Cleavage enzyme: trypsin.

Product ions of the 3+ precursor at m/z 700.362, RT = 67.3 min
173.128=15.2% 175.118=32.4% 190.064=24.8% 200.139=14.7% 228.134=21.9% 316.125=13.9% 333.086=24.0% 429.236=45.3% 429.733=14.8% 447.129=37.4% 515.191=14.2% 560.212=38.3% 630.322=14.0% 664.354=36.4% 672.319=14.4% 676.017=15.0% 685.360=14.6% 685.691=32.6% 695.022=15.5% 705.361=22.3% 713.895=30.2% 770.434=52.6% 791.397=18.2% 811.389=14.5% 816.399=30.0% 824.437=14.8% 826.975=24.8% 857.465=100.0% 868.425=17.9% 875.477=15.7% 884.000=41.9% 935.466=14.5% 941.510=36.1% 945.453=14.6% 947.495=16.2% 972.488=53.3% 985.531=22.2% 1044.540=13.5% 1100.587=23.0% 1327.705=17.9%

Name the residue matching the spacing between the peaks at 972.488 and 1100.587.
The distance between the peaks is 128.099, which fits the residue mass of lysine (K), 128.095.

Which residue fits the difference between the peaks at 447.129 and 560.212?
The gap equals 113.083 and corresponds to leucine or isoleucine (L/I), which has a residue mass of 113.084.

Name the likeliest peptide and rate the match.
[Carbamidomethyl]-C[Carbamidomethyl]DNLLVNLKDPSRPIC[Carbamidomethyl]K
Match confidence: 85%

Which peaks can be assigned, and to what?
y7 (857.465); y7++ (429.236); y8 (972.488); y9 (1100.587); y11 (1327.705); y11++ (664.354); y12++ (713.895); y13++ (770.434); y14++ (826.975); y15++ (884.000); y16++ (941.510); b2 (333.086); b3 (447.129); b4 (560.212); y15-NH3++ (875.477); a1 (190.064); internal NL-CO (200.139); internal NL (228.134)

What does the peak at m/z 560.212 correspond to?
You are looking at b4 at m/z 560.212, which corresponds to the first 4 residues (CDNL), charge 1+.